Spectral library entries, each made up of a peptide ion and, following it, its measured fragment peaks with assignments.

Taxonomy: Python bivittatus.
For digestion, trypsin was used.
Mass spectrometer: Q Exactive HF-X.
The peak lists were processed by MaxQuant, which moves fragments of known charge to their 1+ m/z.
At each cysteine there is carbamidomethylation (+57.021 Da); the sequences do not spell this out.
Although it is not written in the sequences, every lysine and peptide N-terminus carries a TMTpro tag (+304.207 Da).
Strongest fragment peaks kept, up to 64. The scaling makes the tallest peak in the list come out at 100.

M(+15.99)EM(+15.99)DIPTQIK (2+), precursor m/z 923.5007
110.072	12	?
230.170	14	?
232.177	4	?
233.180	11	?
267.109	5	?
276.216	4	?
277.219	5	?
305.214	12	cleaved tag
327.166	4	internal PTQ
350.235	3	?
388.251	5	?
388.287	3	?
418.299	5	?
451.320	41	y1
452.250	6	b1
517.294	4	b2-64
531.383	4	?
564.404	14	y2
581.293	3	b2
648.388	4	?
664.329	3	b3-64
692.463	8	y3
715.359	19	?
730.427	9	?
779.356	32	b4-64
793.509	4	y4
828.442	18	?
843.354	14	b4
864.445	4	?
890.563	78	y5
892.439	12	b5-64
893.443	17	?
956.438	6	b5
957.440	8	?
1003.647	20	y6
1119.679	4	?
1206.629	3	?
1218.596	4	b8-64
1268.686	3	?
1332.681	3	?
1404.764	4	?
1557.863	31	?
1561.876	15	?
1604.842	6	?
1621.844	10	?
1621.862	28	?
1625.873	14	?
1631.962	7	?
1685.858	6	?
1689.869	6	?
1692.880	9	?
1696.959	9	?
1699.982	7	?
1719.000	93	?
1764.983	7	?
1766.967	6	?
1775.915	5	?
1782.998	100	?
1840.916	4	?
1847.000	37	?
1903.973	4	?
2032.029	5	?
2096.026	3	?
2160.091	3	?
Certainty: 0.99

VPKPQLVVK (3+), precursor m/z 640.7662
110.072	20	?
120.081	12	?
136.076	9	?
173.150	3	?
175.119	7	?
179.170	3	?
201.124	5	?
226.119	7	internal PQ
230.170	26	?
232.177	5	?
233.180	14	?
304.231	3	?
305.215	40	cleaved tag
323.225	18	?
339.203	7	internal PQL
376.288	39	a1
388.288	13	?
404.283	100	b1
418.299	6	?
438.271	5	internal PQLV
451.320	54	y1
461.305	25	?
502.367	7	internal PK-28
530.362	24	internal PK
537.343	3	internal PQLVV
550.389	33	y2
564.405	4	?
649.457	20	y3
755.474	6	internal PKPQ
762.541	11	y4
773.502	6	?
778.521	6	?
827.517	4	?
830.530	5	?
832.535	6	?
868.558	7	internal PKPQL
933.638	26	b3
967.628	13	internal PKPQLV
987.653	55	y6
1066.697	8	?
1119.711	5	?
1122.721	7	?
1125.744	6	?
1158.750	13	b5
1208.767	4	?
1214.781	4	?
1243.840	6	a6
1271.834	19	b6
1355.871	20	?
1361.891	39	?
1370.903	19	b7
1419.956	4	y7
1469.969	9	b8
1517.008	76	y8
1598.026	7	?
1600.027	4	?
1605.025	8	?
1608.055	3	?
1610.062	9	?
1612.042	5	?
1616.080	3	?
1688.112	3	?
1759.157	29	?
1764.170	53	?
Certainty: 0.99